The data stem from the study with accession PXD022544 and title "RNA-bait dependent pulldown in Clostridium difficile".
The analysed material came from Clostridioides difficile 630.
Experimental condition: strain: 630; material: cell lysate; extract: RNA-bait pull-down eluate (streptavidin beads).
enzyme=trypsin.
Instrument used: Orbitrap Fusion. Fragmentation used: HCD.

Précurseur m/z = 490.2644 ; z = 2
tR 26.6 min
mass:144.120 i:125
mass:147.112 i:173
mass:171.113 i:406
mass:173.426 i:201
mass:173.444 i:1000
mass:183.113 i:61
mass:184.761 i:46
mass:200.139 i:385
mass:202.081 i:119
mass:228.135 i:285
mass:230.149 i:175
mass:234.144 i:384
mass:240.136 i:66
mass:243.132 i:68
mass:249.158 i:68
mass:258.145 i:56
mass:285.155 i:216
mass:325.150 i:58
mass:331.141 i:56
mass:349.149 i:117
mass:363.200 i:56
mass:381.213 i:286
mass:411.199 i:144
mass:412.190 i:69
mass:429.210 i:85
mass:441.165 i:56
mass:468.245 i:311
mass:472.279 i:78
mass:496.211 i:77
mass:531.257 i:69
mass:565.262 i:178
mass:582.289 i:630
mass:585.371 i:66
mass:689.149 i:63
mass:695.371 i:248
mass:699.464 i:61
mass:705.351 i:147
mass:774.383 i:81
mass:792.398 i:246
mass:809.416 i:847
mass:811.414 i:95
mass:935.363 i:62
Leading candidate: GININSFSK
ID confidence: secure, 99%
PTMs: none; Formula: C43H70N12O14; Calculated mass: 978.5134 Da; Bonds covered: 7 of 8; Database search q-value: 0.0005; Protein: Tellurite associated resistance protein (CD630_16390, Q186J3); Location: 2-10; Precursor neutral mass: 978.514 Da; Residues the ladder does not order: G1-I2
Fragment assignments: 147.112 (y1), 171.113 (b2), 200.139 (int. IN-CO), 202.081 (int. NS), 228.135 (int. IN), 234.144 (y2), 285.155 (b3), 331.141 (int. NSF-H2O), 349.149 (int. NSF), 363.200 (y3-H2O), 381.213 (y3), 429.210 (int. NINS), 468.245 (y4), 565.262 (y5-NH3), 582.289 (y5), 695.371 (y6), 809.416 (y7)